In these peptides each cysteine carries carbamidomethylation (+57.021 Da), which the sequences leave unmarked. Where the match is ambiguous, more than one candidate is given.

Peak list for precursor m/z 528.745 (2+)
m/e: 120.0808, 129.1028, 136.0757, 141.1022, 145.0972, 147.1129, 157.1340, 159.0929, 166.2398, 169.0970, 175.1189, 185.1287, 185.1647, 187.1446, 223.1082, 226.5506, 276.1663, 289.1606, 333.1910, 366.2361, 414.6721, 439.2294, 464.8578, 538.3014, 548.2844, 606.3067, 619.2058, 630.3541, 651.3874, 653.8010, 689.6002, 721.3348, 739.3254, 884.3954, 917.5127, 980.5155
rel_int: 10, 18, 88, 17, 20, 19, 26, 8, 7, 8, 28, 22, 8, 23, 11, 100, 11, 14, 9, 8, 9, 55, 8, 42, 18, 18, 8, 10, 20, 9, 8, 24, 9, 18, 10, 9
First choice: ATYDLCWK
Match confidence: 0.99
Other possibilities: n/a
Modified residues: only the fixed ones; Elemental formula: C48H69N11O14S; Calculated mass: 1055.4746 Da; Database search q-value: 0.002; Measured neutral mass: 1055.475 Da
Annotation:
y1-H2O+ 129.1028
immonium Y 136.0757
a2+ 145.0972
y1+ 147.1129
immonium W 159.0929
y2+ 333.1910
y4+ 606.3067
y5+ 721.3348
y6+ 884.3954

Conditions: The sample was sourced from Fomitopsis pinicola. Proteolytic enzyme: trypsin. Recorded on Orbitrap Exploris 480.